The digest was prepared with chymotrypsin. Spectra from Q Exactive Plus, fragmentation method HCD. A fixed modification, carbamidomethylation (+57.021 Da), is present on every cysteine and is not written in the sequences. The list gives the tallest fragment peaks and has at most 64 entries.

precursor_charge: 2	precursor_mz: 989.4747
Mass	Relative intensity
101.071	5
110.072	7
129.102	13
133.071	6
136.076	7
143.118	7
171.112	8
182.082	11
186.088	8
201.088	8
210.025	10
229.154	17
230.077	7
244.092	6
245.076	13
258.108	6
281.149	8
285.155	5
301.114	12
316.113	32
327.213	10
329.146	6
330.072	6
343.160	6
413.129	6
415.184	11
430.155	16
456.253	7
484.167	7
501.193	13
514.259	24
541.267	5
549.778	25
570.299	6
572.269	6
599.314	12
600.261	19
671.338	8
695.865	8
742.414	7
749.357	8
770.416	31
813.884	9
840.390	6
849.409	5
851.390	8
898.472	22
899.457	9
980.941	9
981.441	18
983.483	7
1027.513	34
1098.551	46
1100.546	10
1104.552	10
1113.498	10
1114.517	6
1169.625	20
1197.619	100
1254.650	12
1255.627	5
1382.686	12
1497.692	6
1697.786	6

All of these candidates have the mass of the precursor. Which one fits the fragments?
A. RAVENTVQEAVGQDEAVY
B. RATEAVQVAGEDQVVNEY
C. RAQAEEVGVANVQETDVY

(A)
Matched fragment ions of the b and y series: 20 for A, 1 for B and 4 for C.

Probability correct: 99%
Matched peaks: 182.082 = y1, 281.149 = y2, 327.213 = b3, 456.253 = b4, 570.299 = b5, 671.338 = b6, 770.416 = b7, 898.472 = b8, 1027.513 = b9, 514.259 = b9(2+), 1098.551 = b10, 549.778 = b10(2+), 1197.619 = b11, 599.314 = b11(2+), 1254.650 = b12, 1382.686 = b13, 749.357 = b14(2+), 813.884 = b15(2+), 1697.786 = b16, 849.409 = b16(2+), 541.267 = b10-NH3(2+), 840.390 = b16-H2O(2+), 742.414 = a7, 1169.625 = a11, 143.118 = internal-AV-CO, 171.112 = internal-AV, 186.088 = internal-GQ, 201.088 = internal-EA, 244.092 = internal-EN, 245.076 = internal-DE, 258.108 = internal-QE, 285.155 = internal-VGQ, 301.114 = internal-GQD, 316.113 = internal-DEA, 329.146 = internal-QEA, 343.160 = internal-VEN, 415.184 = internal-DEAV, 430.155 = internal-GQDE, 101.071 = imm Q, 136.076 = imm Y